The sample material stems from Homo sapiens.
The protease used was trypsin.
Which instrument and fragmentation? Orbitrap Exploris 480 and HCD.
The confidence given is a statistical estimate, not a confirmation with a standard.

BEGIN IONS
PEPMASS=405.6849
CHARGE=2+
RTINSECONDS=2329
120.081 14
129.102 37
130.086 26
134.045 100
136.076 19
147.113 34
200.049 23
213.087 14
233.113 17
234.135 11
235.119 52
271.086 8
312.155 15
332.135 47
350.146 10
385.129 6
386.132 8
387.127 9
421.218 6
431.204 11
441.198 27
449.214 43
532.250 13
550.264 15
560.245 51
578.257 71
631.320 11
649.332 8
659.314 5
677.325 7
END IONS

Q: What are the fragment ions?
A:
134.045 → y1 +D
233.113 → y2 +V
235.119 → b2 +HP
350.146 → b3 +D
449.214 → b4 +V
578.257 → b5 +E
677.325 → b6 +V
332.135 → b3-H2O
431.204 → b4-H2O
560.245 → b5-H2O
659.314 → b6-H2O
421.218 → a4
550.264 → a5
649.332 → a6
213.087 → PD internal
312.155 → PDV internal
441.198 → PDVE internal

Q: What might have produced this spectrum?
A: HPDVEVD
Probability correct: 0.98
Other candidates: none